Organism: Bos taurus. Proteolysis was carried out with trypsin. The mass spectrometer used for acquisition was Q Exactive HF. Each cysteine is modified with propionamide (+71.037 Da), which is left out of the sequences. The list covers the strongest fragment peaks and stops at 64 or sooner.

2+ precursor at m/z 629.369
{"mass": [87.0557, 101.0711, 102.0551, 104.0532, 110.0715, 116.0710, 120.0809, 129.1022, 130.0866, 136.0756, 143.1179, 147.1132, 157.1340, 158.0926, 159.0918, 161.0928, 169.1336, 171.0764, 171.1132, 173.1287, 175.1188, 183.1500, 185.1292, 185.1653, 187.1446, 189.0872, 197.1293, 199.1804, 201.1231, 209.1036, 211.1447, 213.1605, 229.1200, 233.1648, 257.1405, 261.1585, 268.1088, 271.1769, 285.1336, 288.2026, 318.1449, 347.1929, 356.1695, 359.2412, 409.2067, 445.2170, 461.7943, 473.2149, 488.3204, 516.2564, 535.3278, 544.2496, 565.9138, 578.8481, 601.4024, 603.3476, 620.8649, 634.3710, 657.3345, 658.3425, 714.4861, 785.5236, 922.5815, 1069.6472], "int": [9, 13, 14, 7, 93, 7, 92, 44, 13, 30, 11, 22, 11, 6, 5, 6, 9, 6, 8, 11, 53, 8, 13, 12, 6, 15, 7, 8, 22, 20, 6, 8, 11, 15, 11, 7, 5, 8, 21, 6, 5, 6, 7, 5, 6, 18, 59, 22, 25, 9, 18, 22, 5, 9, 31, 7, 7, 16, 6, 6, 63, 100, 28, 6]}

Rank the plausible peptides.
TSFHALISILR
Conf.: 99%

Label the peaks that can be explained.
{"175.1188": "y1", "288.2026": "y2", "488.3204": "y4", "601.4024": "y5", "714.4861": "y6", "785.5236": "y7", "922.5815": "y8", "461.7943": "y8²⁺", "1069.6472": "y9", "535.3278": "y9²⁺", "578.8481": "y10²⁺", "189.0872": "b2", "473.2149": "b4", "544.2496": "b5", "657.3345": "b6", "158.0926": "y1-NH3", "271.1769": "y2-NH3", "171.0764": "b2-H2O", "318.1449": "b3-H2O", "161.0928": "a2", "445.2170": "a4", "516.2564": "a5", "157.1340": "internal AL-CO", "173.1287": "internal IS-CO", "185.1292": "internal AL", "201.1231": "internal IS", "209.1036": "internal HA", "257.1405": "internal FH-CO", "285.1336": "internal FH", "356.1695": "internal FHA", "110.0715": "H immonium", "120.0809": "F immonium"}

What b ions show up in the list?
b2, b4, b5 and b6.